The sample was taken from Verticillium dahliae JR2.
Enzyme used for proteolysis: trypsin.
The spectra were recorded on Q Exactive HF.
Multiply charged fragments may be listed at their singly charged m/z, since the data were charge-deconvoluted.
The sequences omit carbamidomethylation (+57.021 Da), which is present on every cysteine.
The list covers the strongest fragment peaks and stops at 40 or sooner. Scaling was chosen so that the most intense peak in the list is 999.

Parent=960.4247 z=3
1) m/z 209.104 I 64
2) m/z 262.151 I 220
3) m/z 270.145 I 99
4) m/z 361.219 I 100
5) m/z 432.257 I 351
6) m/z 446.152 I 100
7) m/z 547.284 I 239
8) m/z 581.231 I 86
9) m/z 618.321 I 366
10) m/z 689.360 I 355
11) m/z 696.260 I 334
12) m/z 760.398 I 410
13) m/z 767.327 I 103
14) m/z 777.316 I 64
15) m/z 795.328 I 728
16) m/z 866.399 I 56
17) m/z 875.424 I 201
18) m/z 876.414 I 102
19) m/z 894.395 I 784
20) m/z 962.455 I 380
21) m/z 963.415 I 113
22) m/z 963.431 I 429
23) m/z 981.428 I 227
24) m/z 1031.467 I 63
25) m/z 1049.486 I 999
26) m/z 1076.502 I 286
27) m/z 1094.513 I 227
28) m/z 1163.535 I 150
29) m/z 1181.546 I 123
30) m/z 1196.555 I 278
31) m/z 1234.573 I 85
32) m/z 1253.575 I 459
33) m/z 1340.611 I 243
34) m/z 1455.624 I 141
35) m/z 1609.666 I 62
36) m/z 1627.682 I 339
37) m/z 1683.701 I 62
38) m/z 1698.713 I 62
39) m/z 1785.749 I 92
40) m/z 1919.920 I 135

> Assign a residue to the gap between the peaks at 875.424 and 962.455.
Delta = 87.031; match: serine (S) (residue mass 87.032).

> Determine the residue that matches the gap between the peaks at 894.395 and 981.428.
The gap is 87.033, which matches serine (S), residue mass 87.032.

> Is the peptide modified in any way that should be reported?
No modifications to list.

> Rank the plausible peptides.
{"AHDEGADVVSLSAGDDSGFSSDAAADAVSR": "98%"}

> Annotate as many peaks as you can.
262.151 y2
361.219 y3
432.257 y4
547.284 y5
618.321 y6
689.360 y7
760.398 y8
875.424 y9
962.455 y10
1049.486 y11
1196.555 y12
1253.575 y13
1340.611 y14
1455.624 y15
1627.682 y17
1698.713 y18
1785.749 y19
209.104 b2
581.231 b6
696.260 b7
795.328 b8
894.395 b9
981.428 b10
1094.513 b11
1181.546 b12
1683.701 b18
1031.467 y11-H2O
1609.666 y17-H2O
777.316 b8-H2O
963.415 b10-H2O
1076.502 b11-H2O
1163.535 b12-H2O
1234.573 b13-H2O
866.399 a9

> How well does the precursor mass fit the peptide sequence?
The expected m/z is 960.4236, making the error +1.2 ppm.

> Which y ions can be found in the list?
y2, y3, y4, y5, y6, y7, y8, y9, y10, y11, y12, y13, y14, y15, y17, y18 and y19.

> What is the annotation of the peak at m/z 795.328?
The peak at m/z 795.328 belongs to b8, i.e. the first 8 residues (AHDEGADV), charge 1+.

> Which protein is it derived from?
Minor extracellular protease vpr (BJF96_g5061, A0AA44WL75), residues 287 to 316 (not unique: other genes encoding it, 1).